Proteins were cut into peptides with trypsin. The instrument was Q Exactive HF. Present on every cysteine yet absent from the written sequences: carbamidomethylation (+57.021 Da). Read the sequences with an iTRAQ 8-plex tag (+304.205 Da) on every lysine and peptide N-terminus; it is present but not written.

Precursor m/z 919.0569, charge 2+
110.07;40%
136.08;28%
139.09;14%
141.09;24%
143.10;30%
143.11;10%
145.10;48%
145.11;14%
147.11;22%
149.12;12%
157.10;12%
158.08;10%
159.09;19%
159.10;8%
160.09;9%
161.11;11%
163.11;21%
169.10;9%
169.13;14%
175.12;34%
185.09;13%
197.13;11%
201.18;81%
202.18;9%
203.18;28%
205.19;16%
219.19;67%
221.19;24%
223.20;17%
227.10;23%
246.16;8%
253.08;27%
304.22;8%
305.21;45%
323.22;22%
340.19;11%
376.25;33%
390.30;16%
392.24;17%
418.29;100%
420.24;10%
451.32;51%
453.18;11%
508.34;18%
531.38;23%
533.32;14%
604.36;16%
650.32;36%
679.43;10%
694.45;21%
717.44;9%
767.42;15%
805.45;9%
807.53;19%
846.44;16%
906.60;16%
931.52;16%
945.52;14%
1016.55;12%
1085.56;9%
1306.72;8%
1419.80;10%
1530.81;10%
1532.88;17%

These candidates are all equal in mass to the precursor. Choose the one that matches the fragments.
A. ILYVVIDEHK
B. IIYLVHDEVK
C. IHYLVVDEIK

Choice B (IIYLVHDEVK). b and y ions that find a matching peak: 7 for A, 10 for B and 3 for C.

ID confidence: confident
Ion assignments: 110.07 [H immonium], 136.08 [Y immonium], 390.30 [a1], 418.29 [b1], 451.32 [y1], 531.38 [b2], 679.43 [y3], 694.45 [b3], 807.53 [b4], 906.60 [b5], 931.52 [y5], 1306.72 [y8], 1419.80 [y9]